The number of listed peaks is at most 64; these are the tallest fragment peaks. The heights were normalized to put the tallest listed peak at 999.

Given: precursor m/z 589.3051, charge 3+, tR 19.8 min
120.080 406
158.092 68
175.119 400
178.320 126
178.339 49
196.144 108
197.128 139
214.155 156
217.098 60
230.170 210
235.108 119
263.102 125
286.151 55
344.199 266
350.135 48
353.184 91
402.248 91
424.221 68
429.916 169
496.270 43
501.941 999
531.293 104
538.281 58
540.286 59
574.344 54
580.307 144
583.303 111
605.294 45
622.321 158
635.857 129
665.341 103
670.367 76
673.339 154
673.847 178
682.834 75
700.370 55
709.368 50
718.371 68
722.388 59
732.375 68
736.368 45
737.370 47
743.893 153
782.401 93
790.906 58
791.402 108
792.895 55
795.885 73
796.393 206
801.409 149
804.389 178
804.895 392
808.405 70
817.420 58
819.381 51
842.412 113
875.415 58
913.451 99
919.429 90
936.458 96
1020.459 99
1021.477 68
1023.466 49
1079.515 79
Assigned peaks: 120.08 is immonium F, 158.09 is y1-NH3, 175.12 is y1, 230.17 is intact tag, 235.11 is a2, 263.10 is b2, 286.15 is y2-NH3, 344.20 is y5++, 350.14 is b3, 402.25 is y3, 501.94 is y11+++, 531.29 is y4, 540.29 is y12+++, 574.34 is internal SEK[+229.1629], 583.30 is parent-H2O+++, 635.86 is y9-NH3++, 670.37 is y5-NH3, 682.83 is b10++, 700.37 is y10-NH3++, 732.38 is b11++, 743.89 is y11-NH3++, 796.39 is b12++, 801.41 is y12-NH3++, 842.41 is y7-NH3, 913.45 is y8-NH3, 1079.52 is b8
Best candidate: FDSEK[+229.1629]AGDREVQR
ID confidence: 99%
Alternatives: nothing close
PTMs: a TMT 6/10/11-plex tag on K5; Molecular formula: C71[13C]4H121N22[15N]O26; Error: -1.3 ppm; Explained intensity: 54%; Cleavages seen: 8 of 12; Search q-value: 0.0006; From protein: 26S proteasome regulatory subunit 6A (PSMC3, P17980); Location: 296-308; Protein's organism: Homo sapiens; Stretches of unproven order: E4-D8

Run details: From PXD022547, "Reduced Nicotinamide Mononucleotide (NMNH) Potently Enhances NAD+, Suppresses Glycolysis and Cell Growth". Sample origin: Homo sapiens. Experimental condition: material: cultured cells. The enzyme used for digestion was trypsin. Recorded with HCD fragmentation (instrument: Orbitrap Fusion Lumos).